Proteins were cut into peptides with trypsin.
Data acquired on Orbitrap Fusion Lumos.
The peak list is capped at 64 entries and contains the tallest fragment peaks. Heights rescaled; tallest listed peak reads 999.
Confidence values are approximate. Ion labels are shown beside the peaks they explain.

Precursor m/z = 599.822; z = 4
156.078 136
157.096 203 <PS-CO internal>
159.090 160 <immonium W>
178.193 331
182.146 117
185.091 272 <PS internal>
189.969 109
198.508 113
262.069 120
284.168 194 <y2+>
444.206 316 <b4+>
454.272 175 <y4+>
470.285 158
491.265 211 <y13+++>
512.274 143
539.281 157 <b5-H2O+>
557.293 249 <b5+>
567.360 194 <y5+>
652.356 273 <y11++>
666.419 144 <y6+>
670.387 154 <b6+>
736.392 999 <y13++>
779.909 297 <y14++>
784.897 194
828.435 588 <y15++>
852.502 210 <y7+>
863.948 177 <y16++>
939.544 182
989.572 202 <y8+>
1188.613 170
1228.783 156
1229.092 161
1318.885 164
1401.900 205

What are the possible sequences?
NTLDLIAPSPADAQHWVLGLHK
Conf.: 0.99
Competing matches: none found

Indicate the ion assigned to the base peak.
m/z: 736.392 | Ion: y13++ | Description: the last 13 residues (PADAQHWVLGLHK), charge 2+

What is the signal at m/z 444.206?
For m/z 444.206, the assignment is b4+: the first 4 residues (NTLD), charge 1+.